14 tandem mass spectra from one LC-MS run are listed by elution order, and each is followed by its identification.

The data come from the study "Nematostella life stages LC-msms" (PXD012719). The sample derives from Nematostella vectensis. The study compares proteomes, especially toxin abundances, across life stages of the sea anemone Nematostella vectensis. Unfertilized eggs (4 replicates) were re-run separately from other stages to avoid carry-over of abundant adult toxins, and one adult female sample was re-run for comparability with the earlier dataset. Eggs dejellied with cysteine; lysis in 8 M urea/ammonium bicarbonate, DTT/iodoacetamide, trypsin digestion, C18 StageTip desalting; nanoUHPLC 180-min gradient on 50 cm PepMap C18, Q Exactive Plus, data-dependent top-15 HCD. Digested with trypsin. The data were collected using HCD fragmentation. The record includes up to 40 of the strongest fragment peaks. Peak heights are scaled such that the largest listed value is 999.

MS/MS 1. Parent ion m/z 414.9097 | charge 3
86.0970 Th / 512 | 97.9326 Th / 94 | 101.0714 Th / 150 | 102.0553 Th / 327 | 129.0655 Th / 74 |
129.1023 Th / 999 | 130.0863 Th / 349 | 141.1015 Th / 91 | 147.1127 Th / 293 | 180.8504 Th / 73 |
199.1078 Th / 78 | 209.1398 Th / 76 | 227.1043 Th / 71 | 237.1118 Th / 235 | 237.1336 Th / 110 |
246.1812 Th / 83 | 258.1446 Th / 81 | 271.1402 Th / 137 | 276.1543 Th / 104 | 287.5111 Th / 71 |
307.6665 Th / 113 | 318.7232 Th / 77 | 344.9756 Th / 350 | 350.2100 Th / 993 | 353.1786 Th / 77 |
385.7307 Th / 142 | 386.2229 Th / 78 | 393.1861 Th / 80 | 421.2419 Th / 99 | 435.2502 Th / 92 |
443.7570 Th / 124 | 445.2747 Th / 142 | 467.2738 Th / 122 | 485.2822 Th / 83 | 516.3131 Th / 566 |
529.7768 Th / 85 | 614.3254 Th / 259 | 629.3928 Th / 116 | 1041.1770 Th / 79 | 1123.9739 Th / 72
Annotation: 129.1023 (y1-H2O) | 516.3131 (y5) | 86.0970 (Imm-L/I) | 130.0863 (y1-NH3) | 102.0553 (Imm-E) | 147.1127 (y1) | 614.3254 (b5) | 101.0714 (Imm-Q) | 445.2747 (y4) | 271.1402 (int. AAQ) | 467.2738 (b4-H2O) | 629.3928 (y6) | 307.6665 (b5++) | 435.2502 (b8++) | 485.2822 (b4) | 246.1812 (y2)
Interpretation: ARKEEIAAQVK
Confidence in the match: 0.99
Elemental formula: C53H95N17O17 | Intensity explained: 56% | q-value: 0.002

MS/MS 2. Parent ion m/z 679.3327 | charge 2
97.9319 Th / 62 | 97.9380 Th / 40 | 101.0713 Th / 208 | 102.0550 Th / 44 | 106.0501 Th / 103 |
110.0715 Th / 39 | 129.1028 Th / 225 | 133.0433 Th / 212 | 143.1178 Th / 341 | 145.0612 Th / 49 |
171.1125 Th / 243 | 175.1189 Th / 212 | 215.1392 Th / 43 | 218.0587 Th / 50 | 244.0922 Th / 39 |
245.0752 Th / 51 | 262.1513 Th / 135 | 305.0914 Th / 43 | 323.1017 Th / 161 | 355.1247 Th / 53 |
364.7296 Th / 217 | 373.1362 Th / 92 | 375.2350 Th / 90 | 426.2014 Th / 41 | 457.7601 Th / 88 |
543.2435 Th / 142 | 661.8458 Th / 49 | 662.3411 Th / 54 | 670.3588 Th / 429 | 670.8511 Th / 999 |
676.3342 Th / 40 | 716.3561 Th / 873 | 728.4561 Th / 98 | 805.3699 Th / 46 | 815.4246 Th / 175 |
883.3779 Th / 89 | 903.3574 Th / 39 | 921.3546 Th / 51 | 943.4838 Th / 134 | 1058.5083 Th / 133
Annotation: 716.3561 (y6) | 143.1178 (a2) | 171.1125 (b2) | 175.1189 (y1) | 815.4246 (y7) | 543.2435 (b6) | 943.4838 (y9) | 1058.5083 (y10) | 373.1362 (int. EDGA) | 375.2350 (y3) | 102.0550 (Imm-E) | 244.0922 (int. DGA)
Interpretation: AVEDGAVPEDSIR
Confidence in the match: 0.99
Elemental formula: C56H92N16O23 | Intensity explained: 40% | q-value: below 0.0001

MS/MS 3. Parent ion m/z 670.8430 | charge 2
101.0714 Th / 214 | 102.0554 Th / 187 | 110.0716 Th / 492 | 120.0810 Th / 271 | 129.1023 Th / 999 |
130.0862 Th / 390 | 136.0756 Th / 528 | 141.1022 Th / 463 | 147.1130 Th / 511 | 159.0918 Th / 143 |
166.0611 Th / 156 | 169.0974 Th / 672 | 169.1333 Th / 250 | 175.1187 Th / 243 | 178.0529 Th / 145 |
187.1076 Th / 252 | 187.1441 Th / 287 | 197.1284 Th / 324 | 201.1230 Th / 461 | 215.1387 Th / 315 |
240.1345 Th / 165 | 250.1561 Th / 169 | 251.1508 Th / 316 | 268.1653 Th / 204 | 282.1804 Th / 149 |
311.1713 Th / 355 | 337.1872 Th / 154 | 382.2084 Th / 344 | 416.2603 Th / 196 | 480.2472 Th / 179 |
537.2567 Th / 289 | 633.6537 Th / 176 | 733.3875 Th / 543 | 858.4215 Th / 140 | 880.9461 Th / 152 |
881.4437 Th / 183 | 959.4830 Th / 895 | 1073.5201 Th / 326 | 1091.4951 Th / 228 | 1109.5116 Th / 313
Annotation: 129.1023 (y1-H2O) | 959.4830 (y8) | 169.0974 (b2) | 733.3875 (y6) | 147.1130 (y1) | 141.1022 (a2) | 130.0862 (y1-NH3) | 311.1713 (int. PVN) | 382.2084 (b4) | 1073.5201 (y9) | 197.1284 (int. PV) | 169.1333 (int. PV-CO) | 268.1653 (b3) | 102.0554 (Imm-E) | 480.2472 (y8++) | 250.1561 (b3-H2O) | 159.0918 (Imm-W)
Interpretation: APVNPEPWTTTK
Confidence in the match: 0.90
Elemental formula: C61H93N15O19 | Intensity explained: 54% | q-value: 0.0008

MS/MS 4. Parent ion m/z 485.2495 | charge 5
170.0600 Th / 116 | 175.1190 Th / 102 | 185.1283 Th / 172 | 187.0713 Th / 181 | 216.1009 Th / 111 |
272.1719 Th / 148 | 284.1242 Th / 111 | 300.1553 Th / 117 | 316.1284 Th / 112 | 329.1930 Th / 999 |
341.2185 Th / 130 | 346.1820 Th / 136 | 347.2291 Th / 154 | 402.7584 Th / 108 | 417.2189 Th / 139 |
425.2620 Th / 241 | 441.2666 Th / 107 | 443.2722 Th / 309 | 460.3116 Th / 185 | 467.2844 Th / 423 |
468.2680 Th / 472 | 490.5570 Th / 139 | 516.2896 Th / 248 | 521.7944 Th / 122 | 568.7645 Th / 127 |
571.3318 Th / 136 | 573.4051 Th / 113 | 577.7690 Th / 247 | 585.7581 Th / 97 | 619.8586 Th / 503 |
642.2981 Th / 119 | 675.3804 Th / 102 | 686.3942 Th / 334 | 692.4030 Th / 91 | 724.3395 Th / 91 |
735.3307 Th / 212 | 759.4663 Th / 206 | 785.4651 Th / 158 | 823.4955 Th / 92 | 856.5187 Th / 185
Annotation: 735.3307 (b13++) | 759.4663 (y7) | 856.5187 (y8) | 460.3116 (y4) | 347.2291 (y3) | 490.5570 (b13+++) | 642.2981 (b11++) | 573.4051 (y5) | 316.1284 (b2) | 585.7581 (b10++)
Interpretation: WEPHTGHHTSLEGPPGEILTVK
Confidence in the match: 0.90
Elemental formula: C109H164N30O33 | Intensity explained: 19% | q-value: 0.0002
Likely co-fragmented peptide: ALVGIVAGGGR, charge 2, m/z 485.30; its peaks: 175.1190 (y1) | 185.1283 (b2) | 341.2185 (b4) | 346.1820 (y4) | 417.2189 (y5) | 516.2896 (y6) | 686.3942 (y8) | 785.4651 (y9)

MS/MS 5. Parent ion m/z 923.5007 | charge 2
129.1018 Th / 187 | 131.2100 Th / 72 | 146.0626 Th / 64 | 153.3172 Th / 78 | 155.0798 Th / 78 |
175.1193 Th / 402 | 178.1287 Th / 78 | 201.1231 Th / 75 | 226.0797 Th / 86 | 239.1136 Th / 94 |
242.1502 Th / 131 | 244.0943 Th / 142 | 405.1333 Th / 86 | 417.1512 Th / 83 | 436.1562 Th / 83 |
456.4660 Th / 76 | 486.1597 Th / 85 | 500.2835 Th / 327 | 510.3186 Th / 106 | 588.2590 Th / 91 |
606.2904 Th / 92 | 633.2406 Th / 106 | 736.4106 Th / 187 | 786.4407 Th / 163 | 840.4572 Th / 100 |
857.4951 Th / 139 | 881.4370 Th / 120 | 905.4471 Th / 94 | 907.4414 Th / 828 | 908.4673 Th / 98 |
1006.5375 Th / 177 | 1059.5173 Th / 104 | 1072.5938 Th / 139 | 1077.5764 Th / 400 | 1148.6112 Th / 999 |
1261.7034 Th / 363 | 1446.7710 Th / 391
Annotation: 1148.6112 (y11) | 175.1193 (y1) | 1077.5764 (y10) | 1446.7710 (y14) | 1261.7034 (y12) | 736.4106 (y6) | 1006.5375 (y9) | 242.1502 (int. IQ) | 510.3186 (y4) | 840.4572 (b9)
Interpretation: SAIQGQIAAVGNPEHVVR
Confidence in the match: 0.90
Elemental formula: C79H132N26O25 | Intensity explained: 47% | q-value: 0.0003

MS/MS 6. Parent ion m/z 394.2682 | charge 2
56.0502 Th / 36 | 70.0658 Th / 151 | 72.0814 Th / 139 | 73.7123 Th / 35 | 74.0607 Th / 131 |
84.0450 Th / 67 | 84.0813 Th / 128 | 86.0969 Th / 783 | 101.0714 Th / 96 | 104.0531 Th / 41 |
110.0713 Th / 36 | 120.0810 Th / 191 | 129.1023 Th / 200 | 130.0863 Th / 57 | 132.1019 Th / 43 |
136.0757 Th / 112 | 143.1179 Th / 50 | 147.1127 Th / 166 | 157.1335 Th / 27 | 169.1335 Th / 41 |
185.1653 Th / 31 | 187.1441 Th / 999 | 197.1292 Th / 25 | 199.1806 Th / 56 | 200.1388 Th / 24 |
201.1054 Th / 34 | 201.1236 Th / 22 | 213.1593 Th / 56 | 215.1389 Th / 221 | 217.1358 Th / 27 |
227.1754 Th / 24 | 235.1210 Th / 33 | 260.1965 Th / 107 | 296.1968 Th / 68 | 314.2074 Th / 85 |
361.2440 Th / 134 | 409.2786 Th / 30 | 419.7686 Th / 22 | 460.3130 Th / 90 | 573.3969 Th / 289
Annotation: 187.1441 (a2) | 86.0969 (Imm-L/I) | 573.3969 (y5) | 215.1389 (b2) | 129.1023 (y1-H2O) | 147.1127 (y1) | 72.0814 (Imm-V) | 361.2440 (y3) | 74.0607 (a1) | 84.0813 (Imm-K-NH3) | 260.1965 (y2) | 460.3130 (y4) | 314.2074 (int. LVT) | 296.1968 (int. LVT-H2O) | 130.0863 (y1-NH3) | 199.1806 (int. LL-CO) | 213.1593 (int. LV) | 185.1653 (int. LV-CO) | 409.2786 (b4-H2O) | 197.1292 (b2-H2O) | 227.1754 (int. LL) | 201.1236 (int. VT)
Interpretation: TLLVTLK
Confidence in the match: 0.95
Elemental formula: C37H70N8O10 | Intensity explained: 78%

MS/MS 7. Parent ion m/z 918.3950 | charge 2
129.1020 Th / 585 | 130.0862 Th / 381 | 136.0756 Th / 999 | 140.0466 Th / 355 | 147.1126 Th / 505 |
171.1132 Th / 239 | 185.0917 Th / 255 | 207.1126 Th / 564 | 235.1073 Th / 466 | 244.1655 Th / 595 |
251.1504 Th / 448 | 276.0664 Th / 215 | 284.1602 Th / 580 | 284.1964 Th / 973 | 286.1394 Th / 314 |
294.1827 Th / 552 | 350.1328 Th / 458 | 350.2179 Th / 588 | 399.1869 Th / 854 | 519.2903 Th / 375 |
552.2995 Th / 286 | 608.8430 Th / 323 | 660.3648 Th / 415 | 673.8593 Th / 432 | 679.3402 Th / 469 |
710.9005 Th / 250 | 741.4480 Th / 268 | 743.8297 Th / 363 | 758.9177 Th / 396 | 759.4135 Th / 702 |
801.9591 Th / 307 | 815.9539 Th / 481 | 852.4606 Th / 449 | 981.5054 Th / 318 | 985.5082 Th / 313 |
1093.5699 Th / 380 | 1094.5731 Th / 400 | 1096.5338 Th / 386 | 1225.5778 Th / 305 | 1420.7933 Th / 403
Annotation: 136.0756 (Imm-Y) | 129.1020 (y1-H2O) | 207.1126 (a2) | 294.1827 (y2) | 147.1126 (y1) | 235.1073 (b2) | 350.1328 (b3) | 852.4606 (y7) | 1096.5338 (y9) | 130.0862 (y1-NH3) | 743.8297 (y12++) | 981.5054 (y8) | 1225.5778 (y10)
Interpretation: YADC[Carbamidomethyl]TEDEGMKELFK
Confidence in the match: 0.99
Elemental formula: C78H118N18O29S2 | Intensity explained: 35% | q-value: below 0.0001

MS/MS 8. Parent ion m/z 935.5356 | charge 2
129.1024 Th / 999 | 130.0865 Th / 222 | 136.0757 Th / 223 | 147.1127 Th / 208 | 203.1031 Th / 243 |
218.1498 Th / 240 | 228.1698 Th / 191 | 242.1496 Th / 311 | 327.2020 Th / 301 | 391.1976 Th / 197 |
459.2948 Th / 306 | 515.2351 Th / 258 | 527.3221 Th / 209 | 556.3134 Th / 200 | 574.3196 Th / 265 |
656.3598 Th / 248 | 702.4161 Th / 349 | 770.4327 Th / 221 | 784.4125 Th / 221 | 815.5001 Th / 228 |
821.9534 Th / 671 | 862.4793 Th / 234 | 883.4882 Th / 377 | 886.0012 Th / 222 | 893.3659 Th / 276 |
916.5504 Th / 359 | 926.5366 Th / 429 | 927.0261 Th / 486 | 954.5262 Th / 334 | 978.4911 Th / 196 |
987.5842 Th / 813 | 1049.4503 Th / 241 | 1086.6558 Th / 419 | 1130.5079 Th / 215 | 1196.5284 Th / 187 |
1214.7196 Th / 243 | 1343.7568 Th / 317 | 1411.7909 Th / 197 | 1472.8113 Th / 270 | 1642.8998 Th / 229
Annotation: 129.1024 (y1-H2O) | 987.5842 (y9) | 821.9534 (y15++) | 927.0261 (parent-NH3++) | 926.5366 (parent-H2O++) | 1086.6558 (y10) | 883.4882 (b8) | 916.5504 (y8) | 702.4161 (y6) | 954.5262 (b9) | 1343.7568 (y12) | 242.1496 (int. QL) | 459.2948 (y4) | 1472.8113 (y13) | 574.3196 (y5) | 656.3598 (b6) | 1214.7196 (y11) | 218.1498 (y2) | 862.4793 (b16++) | 1642.8998 (y15) | 815.5001 (y7) | 130.0865 (y1-NH3) | 886.0012 (y16++) | 784.4125 (b7) | 770.4327 (b14++) | 527.3221 (b5) | 147.1127 (y1) | 556.3134 (y5-H2O) | 1411.7909 (b13) | 228.1698 (b2)
Interpretation: VKGLEEQVATLKDQLAK
Confidence in the match: 0.99
Elemental formula: C82H144N22O27 | Intensity explained: 81% | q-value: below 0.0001

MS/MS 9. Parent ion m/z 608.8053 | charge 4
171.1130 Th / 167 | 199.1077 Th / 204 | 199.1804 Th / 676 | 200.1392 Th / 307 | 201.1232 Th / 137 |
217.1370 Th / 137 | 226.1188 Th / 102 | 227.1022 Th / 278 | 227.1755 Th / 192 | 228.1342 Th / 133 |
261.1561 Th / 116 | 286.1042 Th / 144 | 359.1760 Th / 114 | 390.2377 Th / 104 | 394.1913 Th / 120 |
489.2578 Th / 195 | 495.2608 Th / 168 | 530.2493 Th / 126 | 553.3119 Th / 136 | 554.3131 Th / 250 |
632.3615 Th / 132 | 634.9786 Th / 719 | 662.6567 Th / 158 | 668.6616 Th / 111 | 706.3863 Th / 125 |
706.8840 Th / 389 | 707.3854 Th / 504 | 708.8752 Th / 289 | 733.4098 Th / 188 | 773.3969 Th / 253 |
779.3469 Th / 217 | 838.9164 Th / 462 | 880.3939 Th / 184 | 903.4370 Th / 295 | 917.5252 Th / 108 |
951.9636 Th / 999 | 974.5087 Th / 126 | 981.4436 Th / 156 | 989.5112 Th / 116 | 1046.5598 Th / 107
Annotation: 951.9636 (y15++) | 634.9786 (y15+++) | 199.1804 (a2) | 838.9164 (y13++) | 903.4370 (y14++) | 708.8752 (y11++) | 227.1022 (int. PE) | 773.3969 (y12++) | 199.1077 (int. TP) | 227.1755 (b2) | 171.1130 (int. TP-CO) | 668.6616 (y16+++)
Interpretation: LIDSTPEMESEIEKEREQIR
Confidence in the match: 0.90
Elemental formula: C101H170N28O39S | Intensity explained: 49% | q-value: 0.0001

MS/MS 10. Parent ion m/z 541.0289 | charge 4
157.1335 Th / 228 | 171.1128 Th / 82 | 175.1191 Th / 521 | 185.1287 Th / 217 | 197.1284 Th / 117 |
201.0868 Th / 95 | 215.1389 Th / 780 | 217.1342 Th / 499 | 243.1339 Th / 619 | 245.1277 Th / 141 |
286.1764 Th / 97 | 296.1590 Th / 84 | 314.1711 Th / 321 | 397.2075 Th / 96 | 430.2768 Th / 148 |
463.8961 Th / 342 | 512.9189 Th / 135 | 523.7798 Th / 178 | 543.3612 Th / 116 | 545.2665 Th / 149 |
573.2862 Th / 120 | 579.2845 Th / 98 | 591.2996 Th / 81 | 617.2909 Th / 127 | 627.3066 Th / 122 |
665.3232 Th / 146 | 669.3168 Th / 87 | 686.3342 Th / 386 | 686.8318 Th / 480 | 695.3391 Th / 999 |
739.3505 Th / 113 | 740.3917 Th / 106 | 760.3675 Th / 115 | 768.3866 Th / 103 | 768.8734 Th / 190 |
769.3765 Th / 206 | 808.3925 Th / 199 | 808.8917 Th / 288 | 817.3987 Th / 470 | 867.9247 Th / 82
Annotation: 695.3391 (y11++) | 215.1389 (a2) | 243.1339 (b2) | 175.1191 (y1) | 217.1342 (int. PF-CO) | 686.8318 (y11-NH3++) | 817.3987 (y13++) | 686.3342 (y11-H2O++) | 463.8961 (y11+++) | 314.1711 (b3) | 808.8917 (y13-NH3++) | 157.1335 (int. AL-CO) | 185.1287 (int. AL) | 769.3765 (y12++ 13C) | 808.3925 (y13-H2O++) | 768.8734 (y12++) | 523.7798 (y8++) | 545.2665 (y13+++) | 245.1277 (int. PF) | 512.9189 (y12+++) | 760.3675 (y12-NH3++) | 286.1764 (a3) | 201.0868 (int. EA) | 296.1590 (y4++) | 867.9247 (y14++) | 591.2996 (y4)
Interpretation: LEALTPFPMDAIRDEMRR
Confidence in the match: 0.99
Elemental formula: C93H153N27O28S2 | Intensity explained: 83% | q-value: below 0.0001

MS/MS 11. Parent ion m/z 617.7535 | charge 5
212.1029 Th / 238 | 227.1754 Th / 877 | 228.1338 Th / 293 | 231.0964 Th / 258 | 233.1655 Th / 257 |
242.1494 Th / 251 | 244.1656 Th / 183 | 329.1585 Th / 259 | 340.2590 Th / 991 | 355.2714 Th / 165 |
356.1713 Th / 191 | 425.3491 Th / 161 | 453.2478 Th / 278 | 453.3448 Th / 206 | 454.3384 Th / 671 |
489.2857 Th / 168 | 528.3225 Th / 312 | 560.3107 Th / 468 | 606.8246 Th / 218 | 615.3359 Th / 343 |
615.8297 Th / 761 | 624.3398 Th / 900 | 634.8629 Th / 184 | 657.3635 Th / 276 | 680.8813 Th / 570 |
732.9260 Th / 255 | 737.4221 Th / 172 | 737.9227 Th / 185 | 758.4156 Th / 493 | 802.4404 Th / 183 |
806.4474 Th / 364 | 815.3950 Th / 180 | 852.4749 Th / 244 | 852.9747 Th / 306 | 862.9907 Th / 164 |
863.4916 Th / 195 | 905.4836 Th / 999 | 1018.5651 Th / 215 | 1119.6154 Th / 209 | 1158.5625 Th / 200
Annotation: 905.4836 (y7) | 624.3398 (y10++) | 227.1754 (b2) | 615.8297 (y10-NH3++) | 454.3384 (b4) | 680.8813 (y11++) | 758.4156 (y6) | 560.3107 (y9++) | 806.4474 (b14++) | 615.3359 (y10-H2O++) | 528.3225 (y4) | 852.9747 (y14++ 13C) | 453.2478 (y7++) | 657.3635 (y5) | 231.0964 (int. TE) | 732.9260 (b13-H2O++) | 242.1494 (int. IQ) | 852.4749 (y14++) | 1018.5651 (y8) | 1119.6154 (y9) | 863.4916 (b15++ 13C) | 737.9227 (y12++ 13C) | 634.8629 (b11++) | 244.1656 (y2) | 737.4221 (y12++) | 355.2714 (b3) | 862.9907 (b15++)
Interpretation: LLKVPKQGPC[Carbamidomethyl]FLTELIQTIFTEQRPK
Confidence in the match: 0.99
Elemental formula: C142H234N36O38S | Intensity explained: 74% | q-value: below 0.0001

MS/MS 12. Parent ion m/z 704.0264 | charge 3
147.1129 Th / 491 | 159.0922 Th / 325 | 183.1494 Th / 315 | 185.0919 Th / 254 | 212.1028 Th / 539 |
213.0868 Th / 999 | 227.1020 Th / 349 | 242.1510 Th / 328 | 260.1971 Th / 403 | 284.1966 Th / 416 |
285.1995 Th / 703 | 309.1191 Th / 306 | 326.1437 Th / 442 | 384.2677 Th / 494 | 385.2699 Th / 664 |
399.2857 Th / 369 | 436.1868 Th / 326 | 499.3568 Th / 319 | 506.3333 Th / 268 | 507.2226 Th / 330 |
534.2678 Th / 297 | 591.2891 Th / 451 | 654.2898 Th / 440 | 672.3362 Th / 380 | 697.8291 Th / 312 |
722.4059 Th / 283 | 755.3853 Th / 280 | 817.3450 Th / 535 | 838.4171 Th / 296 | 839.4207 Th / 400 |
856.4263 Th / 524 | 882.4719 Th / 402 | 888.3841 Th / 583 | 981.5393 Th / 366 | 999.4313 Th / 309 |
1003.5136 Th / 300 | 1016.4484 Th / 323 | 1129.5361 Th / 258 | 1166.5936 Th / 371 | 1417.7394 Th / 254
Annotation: 888.3841 (y7) | 817.3450 (y6) | 147.1129 (y1) | 654.2898 (y5) | 882.4719 (b8) | 672.3362 (b6) | 981.5393 (b9) | 507.2226 (y4) | 242.1510 (b2) | 436.1868 (y3) | 1016.4484 (y8) | 999.4313 (y8-NH3) | 1129.5361 (y9)
Interpretation: QLGFPEPLVIQAYFAC[Carbamidomethyl]EK
Confidence in the match: 0.99
Elemental formula: C99H148N22O27S | Intensity explained: 32% | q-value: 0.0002

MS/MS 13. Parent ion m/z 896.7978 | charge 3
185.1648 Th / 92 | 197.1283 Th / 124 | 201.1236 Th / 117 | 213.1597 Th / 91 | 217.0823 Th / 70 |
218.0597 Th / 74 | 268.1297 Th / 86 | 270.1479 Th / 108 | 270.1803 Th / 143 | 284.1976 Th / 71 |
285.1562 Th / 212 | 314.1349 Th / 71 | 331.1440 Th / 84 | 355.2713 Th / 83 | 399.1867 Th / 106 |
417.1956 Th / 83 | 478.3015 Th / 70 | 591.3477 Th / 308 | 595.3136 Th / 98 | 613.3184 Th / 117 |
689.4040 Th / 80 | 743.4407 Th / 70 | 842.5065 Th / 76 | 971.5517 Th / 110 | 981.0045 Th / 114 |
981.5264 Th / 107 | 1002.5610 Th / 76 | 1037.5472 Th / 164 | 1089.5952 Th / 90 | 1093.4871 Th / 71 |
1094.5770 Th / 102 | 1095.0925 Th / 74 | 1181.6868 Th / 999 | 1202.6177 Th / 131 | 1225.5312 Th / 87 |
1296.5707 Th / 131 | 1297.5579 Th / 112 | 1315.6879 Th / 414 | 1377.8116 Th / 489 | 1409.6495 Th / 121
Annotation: 1315.6879 (y12) | 285.1562 (b3) | 1037.5472 (y19++) | 1202.6177 (y22++) | 981.0045 (y18++) | 1089.5952 (y10) | 268.1297 (b3-NH3) | 331.1440 (int. LGC[Carbamidomethyl]) | 1002.5610 (y9) | 314.1349 (int. PES) | 478.3015 (y4)
Interpretation: NGLGC[Carbamidomethyl]IISMLEGKPESPENLAFALK
Confidence in the match: 0.90
Elemental formula: C118H194N30O37S2 | Intensity explained: 26% | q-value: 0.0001

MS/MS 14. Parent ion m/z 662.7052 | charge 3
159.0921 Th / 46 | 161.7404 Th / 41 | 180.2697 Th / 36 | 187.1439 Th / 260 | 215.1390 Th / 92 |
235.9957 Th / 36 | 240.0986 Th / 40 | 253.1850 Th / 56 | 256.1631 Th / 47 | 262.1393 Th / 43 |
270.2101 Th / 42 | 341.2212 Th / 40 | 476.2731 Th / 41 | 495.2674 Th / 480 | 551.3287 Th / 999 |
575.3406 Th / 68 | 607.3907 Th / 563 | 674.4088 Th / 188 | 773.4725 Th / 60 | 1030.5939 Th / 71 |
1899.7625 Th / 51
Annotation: 187.1439 (a2) | 674.4088 (y6) | 215.1390 (b2) | 1030.5939 (y9) | 575.3406 (y5) | 773.4725 (y7) | 262.1393 (y2) | 476.2731 (y4)
Interpretation: TLLSVDDLVEQVVVTLDK
Confidence in the match: 0.90
Elemental formula: C88H152N20O31 | Intensity explained: 25% | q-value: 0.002